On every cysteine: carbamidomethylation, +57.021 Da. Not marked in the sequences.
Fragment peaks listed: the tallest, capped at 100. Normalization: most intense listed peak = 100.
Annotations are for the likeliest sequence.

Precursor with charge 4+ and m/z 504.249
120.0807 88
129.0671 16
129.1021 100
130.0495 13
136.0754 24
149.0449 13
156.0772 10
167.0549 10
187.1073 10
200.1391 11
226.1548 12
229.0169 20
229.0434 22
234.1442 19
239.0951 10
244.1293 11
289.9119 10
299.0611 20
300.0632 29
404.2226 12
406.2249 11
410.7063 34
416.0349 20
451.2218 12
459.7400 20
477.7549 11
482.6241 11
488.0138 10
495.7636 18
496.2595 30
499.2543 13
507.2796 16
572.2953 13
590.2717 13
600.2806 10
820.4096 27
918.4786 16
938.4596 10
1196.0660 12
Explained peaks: 234.1442 = y2 | 406.2249 = y4 | 507.2796 = y5 | 820.4096 = y8 | 410.7063 = y8++ | 918.4786 = b8 | 459.7400 = b8++ | 451.2218 = b8-NH3++ | 120.0807 = immonium F
Putative peptide: KEKFEAGQFEPSETTAKS, fairly confident, 90%
Theoretical neutral mass: 2012.9691 Da
Intensity explained: 32%
Backbone bonds with an ion: 5 of 17
Source protein: Cytochrome c oxidase assembly factor 6 homolog (COA6, Q5JTJ3)
Neutral mass: 2012.967 Da

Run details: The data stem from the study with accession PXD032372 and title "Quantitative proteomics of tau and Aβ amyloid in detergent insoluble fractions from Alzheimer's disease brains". Species of origin: Homo sapiens. Protease used: Lys-N. Mass spectrometer Orbitrap Eclipse, fragmentation HCD.